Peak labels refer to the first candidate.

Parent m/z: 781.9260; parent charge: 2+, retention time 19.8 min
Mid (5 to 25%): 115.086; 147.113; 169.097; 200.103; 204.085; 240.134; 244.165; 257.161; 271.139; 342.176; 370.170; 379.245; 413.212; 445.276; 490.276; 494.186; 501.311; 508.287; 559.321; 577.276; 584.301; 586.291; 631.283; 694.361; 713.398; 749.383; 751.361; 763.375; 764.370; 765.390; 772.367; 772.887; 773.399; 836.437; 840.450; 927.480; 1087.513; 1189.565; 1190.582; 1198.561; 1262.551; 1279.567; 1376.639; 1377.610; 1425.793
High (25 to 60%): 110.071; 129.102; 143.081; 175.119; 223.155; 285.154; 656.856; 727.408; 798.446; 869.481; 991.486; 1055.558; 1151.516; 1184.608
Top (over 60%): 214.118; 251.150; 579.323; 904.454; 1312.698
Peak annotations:
251.150 → b2+
1312.698 → y11+
223.155 → a2+
175.119 → y1+
1184.608 → y10+
727.408 → y6+
1055.558 → y9+
656.856 → y11++
869.481 → y8+
798.446 → y7+
143.081 → AA internal
110.071 → Imm-H
836.437 → b7+
773.399 → precursor-NH3++
501.311 → y4+
765.390 → b6+
490.276 → b4-H2O+
169.097 → AP internal
508.287 → b4+
694.361 → b5+
240.134 → AAP internal
115.086 → AA-CO internal
713.398 → y12++
379.245 → b3+
584.301 → y10-NH3++
1425.793 → y12+
ID: HLKEWAAPEKPTR (firm)
Modifications: none
Formula: C71H111N21O19
Theoretical neutral mass: 1561.8365 Da
Mass error: +0.6 ppm
Backbone bonds with an ion: 9 of 12
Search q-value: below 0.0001
From protein: Aldehyde dehydrogenase domain-containing protein (100113596, A0A7M7QFQ1)
Location: 232-244
Organism: Nasonia vitripennis

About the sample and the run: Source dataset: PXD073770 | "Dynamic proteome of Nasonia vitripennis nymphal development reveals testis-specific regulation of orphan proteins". Sample origin: Nasonia vitripennis. The digest was prepared with trypsin. Which instrument? Q Exactive HF.